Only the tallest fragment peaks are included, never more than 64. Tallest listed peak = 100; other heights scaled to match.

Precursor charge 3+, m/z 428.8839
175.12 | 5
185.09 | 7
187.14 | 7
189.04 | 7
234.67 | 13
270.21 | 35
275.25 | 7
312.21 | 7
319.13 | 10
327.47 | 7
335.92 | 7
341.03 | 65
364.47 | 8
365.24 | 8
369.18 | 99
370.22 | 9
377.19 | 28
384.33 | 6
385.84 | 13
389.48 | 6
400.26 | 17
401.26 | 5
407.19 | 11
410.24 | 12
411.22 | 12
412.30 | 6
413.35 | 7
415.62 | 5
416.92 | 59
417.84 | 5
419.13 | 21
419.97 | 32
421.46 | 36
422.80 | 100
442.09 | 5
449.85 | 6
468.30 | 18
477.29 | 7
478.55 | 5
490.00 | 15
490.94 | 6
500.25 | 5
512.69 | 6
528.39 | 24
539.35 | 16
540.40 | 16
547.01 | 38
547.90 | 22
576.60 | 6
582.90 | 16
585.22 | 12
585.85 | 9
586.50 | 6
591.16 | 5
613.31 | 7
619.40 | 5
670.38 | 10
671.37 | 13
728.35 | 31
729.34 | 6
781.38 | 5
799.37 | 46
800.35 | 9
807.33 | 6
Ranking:
* EMKEIDAVGHR: 0.99
Chemical formula: C53H89N17O18S
Calculated mass: 1283.6292 Da
Share of listed intensity explained: 25%
Protein: Acetate kinase (ackA, Q18B36)
Protein's organism: Clostridioides difficile
Peak assignments: 369.18: y3, 547.01: b10-H2O++, 270.21: y5++, 468.30: y4, 400.26: b7-H2O++, 539.35: y5, 234.67: y4++, 370.22: y3 iso1, 312.21: y2, 384.33: y7++, 500.25: b4-H2O, 175.12: y1

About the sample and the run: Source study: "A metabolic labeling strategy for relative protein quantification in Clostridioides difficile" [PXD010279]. The origin of the sample is Clostridioides difficile 630. Sample details: strain: 630Δerm; material: cells; extract: cytosolic protein fraction; medium: brain heart infusion (BHI) complex medium; time: late exponential phase; internal standard: 15N-labelled cells grown on 15N-CDCM. Enzyme: trypsin. These are CID spectra acquired on LTQ Orbitrap Velos. MS2 resolution: low (0.5 m/z tolerance).